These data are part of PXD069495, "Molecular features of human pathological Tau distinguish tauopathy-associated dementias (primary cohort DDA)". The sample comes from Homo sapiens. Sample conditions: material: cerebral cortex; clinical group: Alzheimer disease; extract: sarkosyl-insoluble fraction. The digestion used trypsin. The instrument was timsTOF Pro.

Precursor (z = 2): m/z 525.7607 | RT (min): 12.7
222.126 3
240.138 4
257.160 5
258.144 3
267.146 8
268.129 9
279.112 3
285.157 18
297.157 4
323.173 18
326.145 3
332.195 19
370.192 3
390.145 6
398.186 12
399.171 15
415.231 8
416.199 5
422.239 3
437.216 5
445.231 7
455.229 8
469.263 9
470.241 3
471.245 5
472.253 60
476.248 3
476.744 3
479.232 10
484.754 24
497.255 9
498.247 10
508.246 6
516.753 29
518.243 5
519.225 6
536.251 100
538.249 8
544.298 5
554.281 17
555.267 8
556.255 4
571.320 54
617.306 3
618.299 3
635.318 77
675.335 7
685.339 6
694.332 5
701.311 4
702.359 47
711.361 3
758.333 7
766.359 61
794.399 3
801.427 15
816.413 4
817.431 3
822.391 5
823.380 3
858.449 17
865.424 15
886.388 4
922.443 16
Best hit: QGVMVGM[+15.9949]GQK
Confidence: almost certain, 99%
Close rivals: none in contention
Mods: oxidation on M7
Elemental formula: C42H75N13O14S2
Monoisotopic mass: 1049.4998 Da
Mass error: +6.7 ppm
Share of listed intensity explained: 79%
Bonds covered: 7 of 9
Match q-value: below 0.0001
Precursor neutral mass: 1049.507 Da
Specificity: one end was not made by the enzyme
Residues whose order the peaks leave open: G8-K10
What each peak is:
ion	m/z
a3	257.160
y2-17	258.144
b3-18	267.146
b3-17	268.129
b3	285.157
y3	332.195
GM[+15.9949]GQ internal	390.145
b4-18	398.186
b4-17	399.171
y4-64	415.231
b4	416.199
y5-64	472.253
y4	479.232
b5-18	497.255
b5-17	498.247
precursor-18^2+	516.753
y5-17	519.225
y5	536.251
b6-18	554.281
b6-17	555.267
y6-64	571.320
y6-17	618.299
y6	635.318
b7-18	701.311
y7-64	702.359
b8-18	758.333
y7	766.359
y8-64	801.427
y9-64	858.449
y8	865.424
b9-18	886.388
y9	922.443